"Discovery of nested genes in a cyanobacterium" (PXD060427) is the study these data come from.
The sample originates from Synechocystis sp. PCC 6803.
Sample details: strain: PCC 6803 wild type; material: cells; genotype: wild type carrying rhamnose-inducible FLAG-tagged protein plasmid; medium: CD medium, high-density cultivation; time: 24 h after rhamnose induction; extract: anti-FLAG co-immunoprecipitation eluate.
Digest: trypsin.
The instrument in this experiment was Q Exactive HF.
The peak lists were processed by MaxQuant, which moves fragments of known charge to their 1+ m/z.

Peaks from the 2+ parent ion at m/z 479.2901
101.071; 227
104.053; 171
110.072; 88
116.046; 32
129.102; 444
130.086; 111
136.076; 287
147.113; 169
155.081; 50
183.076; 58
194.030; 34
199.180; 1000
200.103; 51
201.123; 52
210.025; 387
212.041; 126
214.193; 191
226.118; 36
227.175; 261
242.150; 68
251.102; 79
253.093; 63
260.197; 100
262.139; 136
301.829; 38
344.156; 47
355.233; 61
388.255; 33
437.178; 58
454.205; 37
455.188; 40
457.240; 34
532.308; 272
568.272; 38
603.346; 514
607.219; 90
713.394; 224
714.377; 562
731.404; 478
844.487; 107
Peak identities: {"y1 +K": 147.113, "y2 +L": 260.197, "y3 +Q": 388.255, "y5 +GS": 532.308, "y6 +A": 603.346, "y7 +Q": 731.404, "y8 +I": 844.487, "b2 +II": 227.175, "b3 +Q": 355.233, "y1-H2O": 129.102, "y1-NH3": 130.086, "y7-H2O": 713.394, "y7-NH3": 714.377, "a2": 199.180, "QA internal": 200.103, "IQ internal": 242.150, "QAGS internal": 344.156, "immonium Q": 101.071}
Putative peptide: IIQAGSQLK
Confidence: 0.99
Modifications: none | Elemental formula: C42H76N12O13 | Explained intensity: 69% | Bonds covered: 7 of 8 | Source protein: D-3-phosphoglycerate dehydrogenase (serA, P73821) | Residues: 85-93 | Organism: Synechocystis sp.